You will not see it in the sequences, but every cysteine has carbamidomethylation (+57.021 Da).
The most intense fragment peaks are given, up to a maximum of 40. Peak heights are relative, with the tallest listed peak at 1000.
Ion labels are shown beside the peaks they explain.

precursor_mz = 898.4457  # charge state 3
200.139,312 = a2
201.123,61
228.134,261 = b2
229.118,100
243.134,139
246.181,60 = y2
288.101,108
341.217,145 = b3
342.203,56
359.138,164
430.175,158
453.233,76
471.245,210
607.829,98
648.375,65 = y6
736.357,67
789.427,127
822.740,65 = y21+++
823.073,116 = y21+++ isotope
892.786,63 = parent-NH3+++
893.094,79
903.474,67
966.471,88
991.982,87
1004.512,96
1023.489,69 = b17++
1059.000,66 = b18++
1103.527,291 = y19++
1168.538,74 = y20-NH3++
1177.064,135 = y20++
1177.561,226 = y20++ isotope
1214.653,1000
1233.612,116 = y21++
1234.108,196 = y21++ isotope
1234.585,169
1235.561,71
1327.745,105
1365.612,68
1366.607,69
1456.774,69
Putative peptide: NILFSHLDENERSDIFDAMSLVK, probability 0.90
Mods: none
Chemical formula: C118H185N31O39S
Theoretical neutral mass: 2692.3167 Da
Mass error: -0.5 ppm
Intensity explained: 40%
Bond coverage: 6 of 22
Source protein: Cyclic nucleotide-binding domain-containing protein (NEMVEDRAFT_v1g83866, A7RJW7)
Protein positions: 128-150
Neutral mass: 2692.315 Da
Order taken from the database: N1-I2, S5-D17, M19-L21, V22-K23

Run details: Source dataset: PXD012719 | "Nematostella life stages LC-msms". Sample from Nematostella vectensis. Enzyme: trypsin. Tandem mass spectra were obtained on Q Exactive by means of HCD fragmentation.